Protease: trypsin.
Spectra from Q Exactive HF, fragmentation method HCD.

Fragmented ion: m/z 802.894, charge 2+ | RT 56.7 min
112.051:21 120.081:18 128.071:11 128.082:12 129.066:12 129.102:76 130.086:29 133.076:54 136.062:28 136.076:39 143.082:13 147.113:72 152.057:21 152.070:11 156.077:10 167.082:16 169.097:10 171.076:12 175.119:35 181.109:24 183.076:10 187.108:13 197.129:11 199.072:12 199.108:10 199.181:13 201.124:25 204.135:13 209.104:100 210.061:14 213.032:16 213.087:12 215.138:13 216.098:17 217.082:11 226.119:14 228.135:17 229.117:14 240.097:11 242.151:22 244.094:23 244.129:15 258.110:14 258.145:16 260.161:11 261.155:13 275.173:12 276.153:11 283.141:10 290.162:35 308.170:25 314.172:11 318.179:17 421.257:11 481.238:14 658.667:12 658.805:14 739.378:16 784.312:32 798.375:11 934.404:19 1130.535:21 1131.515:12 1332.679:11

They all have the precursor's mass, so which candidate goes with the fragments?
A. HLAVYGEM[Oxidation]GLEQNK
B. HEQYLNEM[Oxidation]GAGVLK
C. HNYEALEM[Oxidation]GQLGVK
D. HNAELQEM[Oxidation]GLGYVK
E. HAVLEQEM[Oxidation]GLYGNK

The answer is E. The number of matched b and y ions is 3 for A, 1 for B, 1 for C, 1 for D and 8 for E.

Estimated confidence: 99%
Peaks accounted for: b2 (209.104), y1-H2O (129.102), y1 (147.113), imm. Y (136.076), b3-H2O (290.162), y1-NH3 (130.086), b3 (308.170), a2 (181.109), y3 (318.179), y2-NH3 (244.129), y4 (481.238), y2 (261.155), b4 (421.257), y12-CH4SO (1332.679), y7 (798.375)